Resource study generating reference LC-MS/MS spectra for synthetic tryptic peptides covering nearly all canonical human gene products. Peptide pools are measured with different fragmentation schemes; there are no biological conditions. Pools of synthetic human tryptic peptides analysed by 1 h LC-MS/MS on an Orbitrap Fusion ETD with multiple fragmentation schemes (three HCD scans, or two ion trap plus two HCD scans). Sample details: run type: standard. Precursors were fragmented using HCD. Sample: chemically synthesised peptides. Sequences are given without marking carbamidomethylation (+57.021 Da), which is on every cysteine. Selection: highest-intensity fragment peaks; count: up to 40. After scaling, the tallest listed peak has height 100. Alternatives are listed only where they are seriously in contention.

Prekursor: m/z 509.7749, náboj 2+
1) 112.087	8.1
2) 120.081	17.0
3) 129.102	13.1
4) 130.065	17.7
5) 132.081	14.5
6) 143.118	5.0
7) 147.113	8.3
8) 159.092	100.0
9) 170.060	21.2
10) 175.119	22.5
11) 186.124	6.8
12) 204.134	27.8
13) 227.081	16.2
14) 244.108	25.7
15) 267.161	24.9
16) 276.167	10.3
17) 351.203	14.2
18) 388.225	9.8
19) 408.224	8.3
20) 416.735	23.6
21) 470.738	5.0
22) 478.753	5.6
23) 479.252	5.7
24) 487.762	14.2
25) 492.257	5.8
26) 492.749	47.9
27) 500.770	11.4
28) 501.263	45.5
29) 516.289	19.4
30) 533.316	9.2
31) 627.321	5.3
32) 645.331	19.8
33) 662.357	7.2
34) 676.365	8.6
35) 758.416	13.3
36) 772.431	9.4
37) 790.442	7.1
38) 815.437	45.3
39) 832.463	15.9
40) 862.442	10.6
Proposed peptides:
1) WGLETRTR	99%
Mods: none; Precursor mass error: -0.3 ppm; Backbone bonds with an ion: 6 of 7; Observed mass: 1017.535 Da; Stretches of unproven order: T5-R6
Fragment ions: 112.087 (imm(R-NH3)), 159.092 (imm(W)), 175.119 (y1), 244.108 (b2), 267.161 (y4 2+), 276.167 (y2), 388.225 (y6 2+), 408.224 (y7-NH3 2+), 416.735 (y7 2+), 500.770 (p-H2O 2+), 501.263 (p-NH3 2+), 516.289 (y4-NH3), 533.316 (y4), 645.331 (y5-NH3), 662.357 (y5), 758.416 (y6-NH3), 815.437 (y7-NH3), 832.463 (y7)